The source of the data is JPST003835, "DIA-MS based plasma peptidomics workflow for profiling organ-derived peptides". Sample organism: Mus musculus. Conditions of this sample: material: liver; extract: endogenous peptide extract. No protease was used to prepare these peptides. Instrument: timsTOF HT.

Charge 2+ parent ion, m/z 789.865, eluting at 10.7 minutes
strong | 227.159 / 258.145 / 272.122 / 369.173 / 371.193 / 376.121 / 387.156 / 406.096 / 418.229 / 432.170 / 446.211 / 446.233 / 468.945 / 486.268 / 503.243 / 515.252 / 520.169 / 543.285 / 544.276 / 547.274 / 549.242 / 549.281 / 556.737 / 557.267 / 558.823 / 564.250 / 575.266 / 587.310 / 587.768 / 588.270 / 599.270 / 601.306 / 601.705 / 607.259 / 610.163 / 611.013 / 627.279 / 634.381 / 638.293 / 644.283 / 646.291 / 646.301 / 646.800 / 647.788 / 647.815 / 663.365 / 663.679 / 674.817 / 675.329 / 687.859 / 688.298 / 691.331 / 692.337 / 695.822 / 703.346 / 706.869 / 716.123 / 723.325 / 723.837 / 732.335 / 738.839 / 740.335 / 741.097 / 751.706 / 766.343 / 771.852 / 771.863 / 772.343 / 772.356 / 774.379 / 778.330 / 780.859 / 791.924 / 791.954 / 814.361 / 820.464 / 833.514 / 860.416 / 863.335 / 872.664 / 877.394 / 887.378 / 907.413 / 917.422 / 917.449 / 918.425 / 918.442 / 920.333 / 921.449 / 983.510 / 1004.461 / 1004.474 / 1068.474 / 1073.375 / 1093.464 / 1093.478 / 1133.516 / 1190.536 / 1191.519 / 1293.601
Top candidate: STVTGESGSADTVRDP
Confidence in the match: 99%
Modifications: none
Elemental formula: C62H103N19O29
Calculated mass: 1577.7169 Da
Bond coverage: 12 of 15
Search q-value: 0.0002
From protein: Catalase (Cat, P24270)
Organism: Mus musculus
Neutral mass: 1577.715 Da
Order taken from the database: S1-T2, S9-A10, V13-R14
Peaks accounted for:
860.416 → y8
1004.461 → y10
587.310 → y5
486.268 → y4
732.335 → b15++
371.193 → b4-H2O
644.283 → b7-H2O
780.859 → precursor-H2O++
547.274 → a6
1190.536 → y12
418.229 → a5
723.325 → b15-H2O++
695.822 → y14++
258.145 → internal VTG
646.291 → y13++
575.266 → b6
1133.516 → y11
446.233 → b5
1093.464 → b12
674.817 → b14++
877.394 → b10
557.267 → b6-H2O
917.422 → y9